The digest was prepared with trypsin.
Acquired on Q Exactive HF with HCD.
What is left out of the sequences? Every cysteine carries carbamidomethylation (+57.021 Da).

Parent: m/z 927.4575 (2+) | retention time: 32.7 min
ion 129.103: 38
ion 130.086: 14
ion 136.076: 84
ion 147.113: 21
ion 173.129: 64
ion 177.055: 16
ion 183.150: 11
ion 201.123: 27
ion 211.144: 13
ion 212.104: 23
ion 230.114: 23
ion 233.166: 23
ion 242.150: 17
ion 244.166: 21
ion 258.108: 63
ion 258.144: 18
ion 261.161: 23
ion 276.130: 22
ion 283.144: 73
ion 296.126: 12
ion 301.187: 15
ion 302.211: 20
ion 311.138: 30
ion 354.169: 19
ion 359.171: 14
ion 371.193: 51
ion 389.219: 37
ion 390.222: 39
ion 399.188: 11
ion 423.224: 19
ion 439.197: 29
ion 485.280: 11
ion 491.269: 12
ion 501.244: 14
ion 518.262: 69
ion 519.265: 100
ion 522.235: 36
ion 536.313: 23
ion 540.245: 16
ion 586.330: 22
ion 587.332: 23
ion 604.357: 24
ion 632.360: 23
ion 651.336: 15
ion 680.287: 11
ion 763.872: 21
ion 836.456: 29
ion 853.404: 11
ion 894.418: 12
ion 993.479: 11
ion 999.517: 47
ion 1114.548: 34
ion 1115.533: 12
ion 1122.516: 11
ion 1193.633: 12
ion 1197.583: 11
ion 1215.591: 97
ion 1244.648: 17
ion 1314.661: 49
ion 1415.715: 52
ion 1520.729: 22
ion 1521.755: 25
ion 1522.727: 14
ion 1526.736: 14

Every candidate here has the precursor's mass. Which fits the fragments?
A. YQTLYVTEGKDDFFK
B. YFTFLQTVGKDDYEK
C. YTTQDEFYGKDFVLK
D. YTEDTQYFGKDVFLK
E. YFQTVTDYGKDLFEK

Result: E, YFQTVTDYGKDLFEK.

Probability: 99%
Interpreted peaks:
* 129.103 = y1-H2O
* 130.086 = y1-NH3
* 136.076 = imm(Y)
* 147.113 = y1
* 173.129 = int(TV-CO)
* 201.123 = int(TV)
* 212.104 = int(QT-H2O)
* 230.114 = int(QT)
* 233.166 = int(LF-CO)
* 258.144 = y2-H2O
* 261.161 = int(LF)
* 283.144 = a2
* 311.138 = b2
* 423.224 = y3
* 439.197 = b3
* 522.235 = b4-H2O
* 536.313 = y4
* 540.245 = b4
* 651.336 = y5
* 763.872 = y13-NH3²⁺
* 836.456 = y7
* 999.517 = y8
* 1114.548 = y9
* 1197.583 = y10-H2O
* 1215.591 = y10
* 1314.661 = y11
* 1415.715 = y12
* 1526.736 = y13-NH3